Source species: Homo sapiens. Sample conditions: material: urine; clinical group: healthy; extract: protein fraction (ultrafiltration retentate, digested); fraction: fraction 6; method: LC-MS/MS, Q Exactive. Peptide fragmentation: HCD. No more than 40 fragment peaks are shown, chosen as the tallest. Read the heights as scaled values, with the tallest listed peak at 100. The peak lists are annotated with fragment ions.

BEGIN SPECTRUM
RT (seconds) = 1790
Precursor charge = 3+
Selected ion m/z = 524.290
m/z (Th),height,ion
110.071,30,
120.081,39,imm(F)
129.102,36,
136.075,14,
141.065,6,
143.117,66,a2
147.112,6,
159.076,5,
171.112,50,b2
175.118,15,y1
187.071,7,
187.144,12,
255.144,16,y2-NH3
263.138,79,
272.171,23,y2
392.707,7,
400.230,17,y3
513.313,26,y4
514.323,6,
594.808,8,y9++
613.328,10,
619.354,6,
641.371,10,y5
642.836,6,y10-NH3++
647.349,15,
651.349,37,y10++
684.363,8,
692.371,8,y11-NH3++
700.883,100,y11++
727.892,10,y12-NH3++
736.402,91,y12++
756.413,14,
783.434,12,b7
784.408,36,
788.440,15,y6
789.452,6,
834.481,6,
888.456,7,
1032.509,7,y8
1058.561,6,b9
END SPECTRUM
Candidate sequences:
1) VAVLREDFQIQPR - probable
Protein: Roundabout homolog 4 (ROBO4, Q8WZ75)
Protein's organism: Homo sapiens
Observed mass: 1569.848 Da
Residues the ladder does not order: E6-D7